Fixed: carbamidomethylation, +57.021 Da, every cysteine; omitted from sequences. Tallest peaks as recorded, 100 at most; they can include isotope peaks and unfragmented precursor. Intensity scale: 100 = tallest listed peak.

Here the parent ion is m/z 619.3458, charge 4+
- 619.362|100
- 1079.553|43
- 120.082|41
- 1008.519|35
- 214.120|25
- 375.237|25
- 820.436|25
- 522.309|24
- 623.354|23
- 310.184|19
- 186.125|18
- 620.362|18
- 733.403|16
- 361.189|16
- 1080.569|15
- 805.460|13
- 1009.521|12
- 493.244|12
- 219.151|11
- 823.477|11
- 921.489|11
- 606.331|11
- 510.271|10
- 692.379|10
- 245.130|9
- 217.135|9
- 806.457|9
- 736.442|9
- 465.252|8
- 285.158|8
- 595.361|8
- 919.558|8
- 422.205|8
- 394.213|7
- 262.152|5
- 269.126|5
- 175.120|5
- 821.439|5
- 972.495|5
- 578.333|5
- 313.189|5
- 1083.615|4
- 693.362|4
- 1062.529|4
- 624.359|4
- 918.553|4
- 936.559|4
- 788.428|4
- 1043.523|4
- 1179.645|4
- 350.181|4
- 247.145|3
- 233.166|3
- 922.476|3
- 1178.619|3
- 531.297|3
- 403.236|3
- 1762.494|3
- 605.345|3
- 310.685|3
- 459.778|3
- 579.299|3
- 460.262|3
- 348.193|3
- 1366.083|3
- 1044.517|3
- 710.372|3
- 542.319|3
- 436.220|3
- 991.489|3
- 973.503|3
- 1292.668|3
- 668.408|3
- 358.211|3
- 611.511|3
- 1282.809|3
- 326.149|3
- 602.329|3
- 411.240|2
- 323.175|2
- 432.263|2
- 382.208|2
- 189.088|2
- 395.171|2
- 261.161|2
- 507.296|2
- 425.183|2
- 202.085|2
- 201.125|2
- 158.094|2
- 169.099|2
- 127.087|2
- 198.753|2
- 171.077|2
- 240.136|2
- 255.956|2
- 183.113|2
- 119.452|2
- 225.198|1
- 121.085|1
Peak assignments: y(1) = 175.12 | y(2) = 262.15 | y(3) = 375.24 | y(4) = 522.31 | y(5)^2 = 310.18 | y(6) = 733.40 | y(7) = 820.44 | y(8) = 921.49 | y(9) = 1008.52 | y(10) = 1079.55 | y(11) = 1178.62 | y(12) = 1292.67 | b(3) = 269.13 | b(4) = 326.15 | b(6) = 510.27 | b(7) = 623.35 | b(8) = 736.44 | b(9) = 823.48 | b(10) = 936.56 | b(11) = 1083.62 | y(1)-17 = 158.09 | y(2)-17 = 245.13 | y(3)-17 = 358.21 | y(5)-17 = 602.33 | y(9)-17 = 991.49 | y(10)-17 = 1062.53 | b(5)-17 = 422.21 | b(6)-17 = 493.24 | b(7)-18 = 605.35 | b(7)-17 = 606.33 | b(9)-18 = 805.46 | b(10)-18 = 918.55 | a(2) = 127.09 | a(7) = 595.36 | int. ST-18 = 171.08 | int. LS-18 = 183.11 | int. VN-28 = 186.13 | int. ST = 189.09 | int. LS = 201.13 | int. SN = 202.09 | int. VN = 214.12 | int. FV-28 = 219.15 | int. LF-28 = 233.17 | int. FV = 247.15 | int. LF = 261.16 | int. NGL = 285.16 | int. VNV = 313.19 | int. SLF = 348.19 | int. FVN = 361.19 | int. PNGL = 382.21 | int. FVNV = 460.26 | imm(F) = 120.08 | imm(F) M+1 = 121.09 | y(5)^2 M+1 = 310.69 | b(7) M+1 = 624.36 | b(9)-18 M+1 = 806.46 | y(7) M+1 = 821.44 | y(9) M+1 = 1009.52
Hits:
#1 GPNGLAILSLFVNVASTSNPFLSR - near certain, 99%
Modified residues: none | Chemical formula: C112H180N30O33 | Precursor mass error: +8.6 ppm | Intensity explained: 67% | Cleavages seen: 20 of 23 | Protein match: Carbonic anhydrase-related protein 11 (CA11, O75493) | Species: Homo sapiens | Neutral mass: 2473.354 Da

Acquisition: The sample under study is from Homo sapiens. Enzyme: trypsin. Fragmentation method: HCD.